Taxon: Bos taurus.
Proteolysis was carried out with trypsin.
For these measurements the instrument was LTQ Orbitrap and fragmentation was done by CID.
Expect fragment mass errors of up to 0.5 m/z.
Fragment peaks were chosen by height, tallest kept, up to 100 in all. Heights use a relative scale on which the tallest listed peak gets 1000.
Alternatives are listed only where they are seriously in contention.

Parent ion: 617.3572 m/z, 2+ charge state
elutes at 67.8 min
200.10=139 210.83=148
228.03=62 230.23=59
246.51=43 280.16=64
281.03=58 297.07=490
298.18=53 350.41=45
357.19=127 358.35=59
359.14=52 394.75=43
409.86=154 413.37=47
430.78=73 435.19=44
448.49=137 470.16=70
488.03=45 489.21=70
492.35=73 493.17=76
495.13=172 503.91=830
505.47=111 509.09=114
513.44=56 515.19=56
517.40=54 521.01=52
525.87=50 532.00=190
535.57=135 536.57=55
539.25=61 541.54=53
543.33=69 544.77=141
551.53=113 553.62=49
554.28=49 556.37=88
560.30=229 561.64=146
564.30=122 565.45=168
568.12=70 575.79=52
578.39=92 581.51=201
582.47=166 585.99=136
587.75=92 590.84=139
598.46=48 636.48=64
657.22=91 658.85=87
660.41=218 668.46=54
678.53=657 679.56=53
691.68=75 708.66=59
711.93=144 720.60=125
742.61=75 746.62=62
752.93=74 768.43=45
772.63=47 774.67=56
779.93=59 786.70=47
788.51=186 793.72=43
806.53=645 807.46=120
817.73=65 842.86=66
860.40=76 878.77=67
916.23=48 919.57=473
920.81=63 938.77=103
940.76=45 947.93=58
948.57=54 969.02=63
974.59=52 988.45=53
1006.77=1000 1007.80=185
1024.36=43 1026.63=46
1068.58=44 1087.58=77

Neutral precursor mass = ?
Applying (m/z − 1.00728) × 2 yields 1232.700 Da.

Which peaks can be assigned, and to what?
448.49 -> y4, 678.53 -> y6 +TE, 806.53 -> y7 +K, 919.57 -> y8 +I, 1006.77 -> y9 +S, 503.91 -> y9²⁺, 556.37 -> b5, 786.70 -> b7 +TE, 974.59 -> b9 +ST, 660.41 -> y6-H2O, 788.51 -> y7-H2O, 200.10 -> a2, 679.56 -> y6 13C, 807.46 -> y7 13C, 1007.80 -> y9 13C

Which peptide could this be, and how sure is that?
#1 NLSIKTESTLK | 99%

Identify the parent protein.
Fatty acid-binding protein 5 (FABP5, P55052), residues 51 to 61.